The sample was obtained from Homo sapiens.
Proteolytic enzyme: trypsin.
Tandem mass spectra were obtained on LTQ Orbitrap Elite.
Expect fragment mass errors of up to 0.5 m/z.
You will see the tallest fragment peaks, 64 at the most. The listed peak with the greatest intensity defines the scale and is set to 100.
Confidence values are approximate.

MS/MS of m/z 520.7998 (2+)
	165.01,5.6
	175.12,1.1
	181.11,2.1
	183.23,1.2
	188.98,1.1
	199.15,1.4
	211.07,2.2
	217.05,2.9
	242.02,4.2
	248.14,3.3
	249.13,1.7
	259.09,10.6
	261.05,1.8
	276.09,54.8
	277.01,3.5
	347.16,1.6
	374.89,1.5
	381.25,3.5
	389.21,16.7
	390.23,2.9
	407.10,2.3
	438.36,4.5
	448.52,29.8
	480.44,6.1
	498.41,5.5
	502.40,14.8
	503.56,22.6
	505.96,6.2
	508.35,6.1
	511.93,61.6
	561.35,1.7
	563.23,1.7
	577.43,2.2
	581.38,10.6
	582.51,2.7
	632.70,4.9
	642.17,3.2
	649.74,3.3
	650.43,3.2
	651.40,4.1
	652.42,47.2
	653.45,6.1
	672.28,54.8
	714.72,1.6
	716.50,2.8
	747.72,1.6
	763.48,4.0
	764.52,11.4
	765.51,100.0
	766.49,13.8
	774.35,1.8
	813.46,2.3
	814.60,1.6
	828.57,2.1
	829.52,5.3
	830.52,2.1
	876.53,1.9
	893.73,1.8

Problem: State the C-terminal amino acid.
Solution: Lysine (K).

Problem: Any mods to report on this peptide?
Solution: Yes, modified as follows: a SILAC label on K9.

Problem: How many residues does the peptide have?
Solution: 9 residues.

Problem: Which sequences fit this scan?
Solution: {"FQIATVTEK[Label:2H(4)]": "near certain"}

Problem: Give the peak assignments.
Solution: a2 248.14, b2-17 259.09, b2 276.09, y3 381.25, b3 389.21, b3 isotope 390.23, y4 480.44, precursor-18^2 511.93, b5 561.35, y5 581.38, y5 isotope 582.51, y6 652.42, y6 isotope 653.45, y7 765.51, y7 isotope 766.49

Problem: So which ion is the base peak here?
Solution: The ion observed at m/z 765.51 is y7. It represents the last 7 residues (IATVTEK), charge 1+.

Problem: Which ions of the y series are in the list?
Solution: y3, y4, y5, y6 and y7.

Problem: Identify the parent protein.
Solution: Proteasome subunit beta type-4 (PSMB4, P28070), residues 232 to 240.